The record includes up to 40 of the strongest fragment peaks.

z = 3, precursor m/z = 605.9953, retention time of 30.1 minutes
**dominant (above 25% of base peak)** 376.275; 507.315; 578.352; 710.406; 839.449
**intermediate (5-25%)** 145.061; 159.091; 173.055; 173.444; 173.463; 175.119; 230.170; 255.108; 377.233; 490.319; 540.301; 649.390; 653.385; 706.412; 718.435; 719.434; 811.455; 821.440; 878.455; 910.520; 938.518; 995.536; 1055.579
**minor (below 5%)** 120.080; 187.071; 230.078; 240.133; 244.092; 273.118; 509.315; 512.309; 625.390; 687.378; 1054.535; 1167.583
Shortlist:
#1 [+229.1629]-FYLGEVGN[+0.9840]GAAMK[+229.1629] [high]
Bonds covered: 11 of 12
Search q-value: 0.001
Stretches of unproven order: F1-Y2
Fragment annotation:
ion	m/z
b5	839.449
y2	507.315
y3	578.352
y1	376.275
b4	710.406
b3	653.385
b2	540.301
cleaved tag	230.170
a5	811.455
y7	878.455
b6	938.518
y4	649.390
b7	995.536
y5	706.412
y6	821.440
int(GN[+0.9840])	173.055
a6	910.520
int(GN[+0.9840]-CO)	145.061
int(GN[+0.9840]G)	230.078
int(GE)	187.071
int(N[+0.9840]GA)	244.092
b9	1167.583
immonium F	120.080
a2	512.309
a3	625.390

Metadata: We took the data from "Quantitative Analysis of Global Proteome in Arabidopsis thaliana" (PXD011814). Biological source: Arabidopsis thaliana. The protein sample was treated with trypsin for digestion. The instrument was Q Exactive, and the fragmentation method was HCD.